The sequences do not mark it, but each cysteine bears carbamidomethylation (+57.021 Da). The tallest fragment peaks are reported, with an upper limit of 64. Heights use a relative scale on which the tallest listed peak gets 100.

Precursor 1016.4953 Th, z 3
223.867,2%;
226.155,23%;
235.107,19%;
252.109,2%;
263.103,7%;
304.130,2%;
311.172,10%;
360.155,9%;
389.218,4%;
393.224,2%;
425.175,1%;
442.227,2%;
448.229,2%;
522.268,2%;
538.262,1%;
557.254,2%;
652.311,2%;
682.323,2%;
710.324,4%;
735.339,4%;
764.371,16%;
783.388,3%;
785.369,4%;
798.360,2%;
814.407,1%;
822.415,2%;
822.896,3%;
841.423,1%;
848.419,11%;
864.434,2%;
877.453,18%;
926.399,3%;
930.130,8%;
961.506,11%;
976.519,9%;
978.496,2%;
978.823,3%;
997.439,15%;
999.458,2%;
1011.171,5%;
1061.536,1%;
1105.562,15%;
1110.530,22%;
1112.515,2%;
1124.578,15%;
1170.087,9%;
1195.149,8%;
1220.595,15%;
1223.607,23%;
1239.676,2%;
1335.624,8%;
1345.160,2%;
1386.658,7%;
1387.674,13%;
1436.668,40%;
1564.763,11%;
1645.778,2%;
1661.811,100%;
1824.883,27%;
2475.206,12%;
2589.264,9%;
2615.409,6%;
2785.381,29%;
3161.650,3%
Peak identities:
  1661.811 y14
  1436.668 y12
  2785.381 y24
  1824.883 y15
  1223.607 b11
  226.155 internal PK
  1110.530 b10
  235.107 a2
  877.453 y7
  764.371 y6
  997.439 b9
  1105.562 y9
  1220.595 y10
  2475.206 y21
  1564.763 y13
  848.419 b15-NH3 2+
  311.172 internal PVN
  2589.264 y22
  360.155 b3
  976.519 y8
  1335.624 y11
  263.103 b2
  1386.658 b12
  389.218 internal YPK
  710.324 b6
  822.896 y14-NH3 2+
  926.399 b8
  557.254 internal PKTDD
  822.415 y14-H2O 2+
  522.268 y4
  393.224 y3
  252.109 internal NH
  448.229 internal PVNH
  442.227 internal PKTD
  1061.536 y18 2+
Leading candidate: DFPVNHSEAIIYPKTDDEVLNQEAFR (confidence 99%)
Modifications: none | Calculated monoisotopic mass: 3046.4672 Da | Precursor mass error: -1.0 ppm | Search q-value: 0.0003 | Protein match: Putative Rieske 2Fe-2S domain cytochrome b6-f complex iron-sulfur subunit (petC, A0A060HFV1) | Position in protein: 68-93 | Protein's organism: Nitrososphaera viennensis

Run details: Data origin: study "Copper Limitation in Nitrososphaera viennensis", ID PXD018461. The sample originates from Nitrososphaera viennensis EN76. Recorded for this sample: strain: EN76; material: cells; treatment: copper limitation (TETA chelator); time: 13 days; extract: TRIzol protein extract. The protease used was trypsin. Run on Q Exactive Plus. Fragments with a clear isotope pattern were recalculated as singly charged ions.